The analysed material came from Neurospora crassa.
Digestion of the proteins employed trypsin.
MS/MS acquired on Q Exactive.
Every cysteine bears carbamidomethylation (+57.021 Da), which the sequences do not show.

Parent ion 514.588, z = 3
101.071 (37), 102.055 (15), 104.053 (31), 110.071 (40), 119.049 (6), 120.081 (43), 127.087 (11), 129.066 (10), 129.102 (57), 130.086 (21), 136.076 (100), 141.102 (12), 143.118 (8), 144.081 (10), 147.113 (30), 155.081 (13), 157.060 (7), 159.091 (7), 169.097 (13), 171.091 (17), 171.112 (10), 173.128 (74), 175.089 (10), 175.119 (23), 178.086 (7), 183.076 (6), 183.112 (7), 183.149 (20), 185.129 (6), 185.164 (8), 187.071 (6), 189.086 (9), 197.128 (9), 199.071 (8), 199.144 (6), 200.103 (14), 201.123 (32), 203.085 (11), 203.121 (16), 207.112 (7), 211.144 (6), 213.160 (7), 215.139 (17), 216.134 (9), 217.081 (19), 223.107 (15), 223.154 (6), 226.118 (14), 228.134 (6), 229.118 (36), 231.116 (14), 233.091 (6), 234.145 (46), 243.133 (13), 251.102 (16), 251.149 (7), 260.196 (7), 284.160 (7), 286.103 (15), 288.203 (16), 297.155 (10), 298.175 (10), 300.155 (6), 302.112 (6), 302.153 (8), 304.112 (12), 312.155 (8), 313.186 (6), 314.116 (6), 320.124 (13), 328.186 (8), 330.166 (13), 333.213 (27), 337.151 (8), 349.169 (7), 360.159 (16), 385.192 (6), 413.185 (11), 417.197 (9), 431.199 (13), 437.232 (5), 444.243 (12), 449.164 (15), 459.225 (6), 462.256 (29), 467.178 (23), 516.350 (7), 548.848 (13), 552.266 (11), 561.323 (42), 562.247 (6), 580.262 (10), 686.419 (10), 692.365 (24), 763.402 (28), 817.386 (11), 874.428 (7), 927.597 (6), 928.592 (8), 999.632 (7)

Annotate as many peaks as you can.
immonium Y = 136.076, y(1)-H2O+ = 129.102, y(2)+ = 234.145, y(5)+ = 561.323, immonium Q = 101.071, immonium M = 104.053, y(1)+ = 147.113, y(4)+ = 462.256, y(7)+ = 763.402, y(3)+ = 333.213, y(6)+ = 692.365, b(4)+ = 467.178, y(1)-NH3+ = 130.086, b(2)+ = 251.102, internal MVE = 360.159, b(4)-H2O+ = 449.164, a(2)+ = 223.107, immonium E = 102.055, internal SSE-H2O = 286.103, b(3)-H2O+ = 320.124, internal AMVE = 431.199, internal SEI = 330.166, internal SSE = 304.112, y(4)-H2O+ = 444.243, a(5)+ = 552.266, b(5)+ = 580.262, y(2)-H2O+ = 216.134, internal SSEI = 417.197, internal VEV = 328.186, internal AMV = 302.153, internal SEI-H2O = 312.155, y(8)-NH3+ = 874.428, internal IAQ = 313.186, internal MVEV = 459.225, b(2)-H2O+ = 233.091, b(5)-H2O+ = 562.247, y(8)-H2O++ = 437.232

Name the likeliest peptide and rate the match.
YSSEIAQAMVEVSK
How sure: firm, 99%

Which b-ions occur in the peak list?
b2, b4 and b5.

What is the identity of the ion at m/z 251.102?
m/z 251.102 is labelled b(2)+, which refers to the first 2 residues (YS), charge 1+.